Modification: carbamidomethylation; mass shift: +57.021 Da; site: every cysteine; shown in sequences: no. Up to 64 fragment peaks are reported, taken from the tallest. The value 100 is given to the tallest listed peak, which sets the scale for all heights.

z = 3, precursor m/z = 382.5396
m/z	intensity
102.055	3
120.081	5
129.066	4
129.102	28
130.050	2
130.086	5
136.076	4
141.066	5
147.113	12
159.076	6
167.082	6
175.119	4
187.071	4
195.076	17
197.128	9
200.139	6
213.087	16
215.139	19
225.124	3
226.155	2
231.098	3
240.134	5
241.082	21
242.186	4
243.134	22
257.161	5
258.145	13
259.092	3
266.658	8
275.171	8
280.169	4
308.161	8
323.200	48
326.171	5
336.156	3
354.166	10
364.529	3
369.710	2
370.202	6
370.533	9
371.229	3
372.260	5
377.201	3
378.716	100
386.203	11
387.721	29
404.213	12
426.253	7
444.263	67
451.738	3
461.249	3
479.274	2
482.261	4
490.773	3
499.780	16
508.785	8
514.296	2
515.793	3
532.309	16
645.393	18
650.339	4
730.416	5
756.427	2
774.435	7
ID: EELELKEQK
Match probability: 99%
Runners-up: none
Modified residues: none; Molecular formula: C49H84N12O19; Theoretical neutral mass: 1144.5976 Da; Error: -0.5 ppm; Matched intensity: 74%; Order not fixed by the main ion series: none
Peak assignments: {"378.72": "y6-H2O++", "444.26": "y7++", "323.20": "y5++", "387.72": "y6++", "129.10": "y1-H2O", "243.13": "internal-EL", "241.08": "b2-H2O", "215.14": "internal-EL-CO", "645.39": "y5", "532.31": "y4", "499.78": "y8-H2O++", "258.15": "y2-NH3", "147.11": "y1", "404.21": "y3", "386.20": "y3-H2O", "354.17": "b3-H2O", "275.17": "y2", "508.79": "y8++", "266.66": "y4++", "774.44": "y6", "257.16": "y2-H2O", "130.09": "y1-NH3", "242.19": "internal-LK", "231.10": "a2", "259.09": "b2", "225.12": "internal-EL-H2O", "102.06": "a1", "371.23": "internal-ELK", "514.30": "y4-H2O", "756.43": "y6-H2O"}

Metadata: Recorded for this sample: run type: standard. Fragmentation technique: HCD. Sample: chemically synthesised peptides.